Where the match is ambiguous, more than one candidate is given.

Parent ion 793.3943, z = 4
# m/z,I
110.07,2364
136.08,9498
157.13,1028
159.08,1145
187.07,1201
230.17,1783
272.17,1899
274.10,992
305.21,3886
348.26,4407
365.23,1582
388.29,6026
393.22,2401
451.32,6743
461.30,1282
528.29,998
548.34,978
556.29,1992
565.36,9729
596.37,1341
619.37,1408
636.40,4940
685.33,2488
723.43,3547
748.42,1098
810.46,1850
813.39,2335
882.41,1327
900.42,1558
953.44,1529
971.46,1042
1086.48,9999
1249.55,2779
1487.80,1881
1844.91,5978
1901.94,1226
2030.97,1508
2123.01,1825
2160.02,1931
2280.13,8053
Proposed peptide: AIAHYEQSADYYK[TMTpro]GEESNSSANK[TMTpro]
Match confidence: 99%
Other candidates: none in contention
Calculated monoisotopic mass: 3169.5449 Da
Intensity explained: 77%
Backbone bonds with an ion: 17 of 22
Protein: Alpha-soluble NSF attachment protein (Napa, P54921)
Location: 141-163
Protein's organism: Rattus norvegicus
Measured neutral mass: 3169.548 Da
Identified fragments: 451.32 [y1], 565.36 [y2], 636.40 [y3], 723.43 [y4], 810.46 [y5], 393.22 [b4], 556.29 [b5], 685.33 [b6], 813.39 [b7], 900.42 [b8], 971.46 [b9], 1086.48 [b10], 1249.55 [b11], 1844.91 [b13], 1901.94 [b14], 2030.97 [b15], 2160.02 [b16], 548.34 [y2-NH3], 619.37 [y3-NH3], 882.41 [b8-H2O], 953.44 [b9-H2O], 157.13 [a2], 365.23 [a4], 528.29 [a5], 159.08 [SA internal], 187.07 [AD internal], 274.10 [SAD internal], 596.37 [YK[TMTpro] internal], 748.42 [K[TMTpro]GEE internal], 110.07 [imm(H)], 136.08 [imm(Y)], 305.21 [tag ion]

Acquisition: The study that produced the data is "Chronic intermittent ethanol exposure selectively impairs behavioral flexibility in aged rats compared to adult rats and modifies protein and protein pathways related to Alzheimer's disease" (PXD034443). The sample originates from Rattus norvegicus. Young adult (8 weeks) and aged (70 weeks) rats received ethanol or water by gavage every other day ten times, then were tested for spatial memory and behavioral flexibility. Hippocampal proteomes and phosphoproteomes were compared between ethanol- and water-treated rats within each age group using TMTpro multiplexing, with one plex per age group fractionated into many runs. Sample details: material: hippocampus; time: aged (70 weeks old at start); extract: phosphopeptide enrichment; tmt mix: ethanol gavage and water gavage rats; fraction: 5. Proteolysis: trypsin. The instrument in this experiment was Q Exactive HF.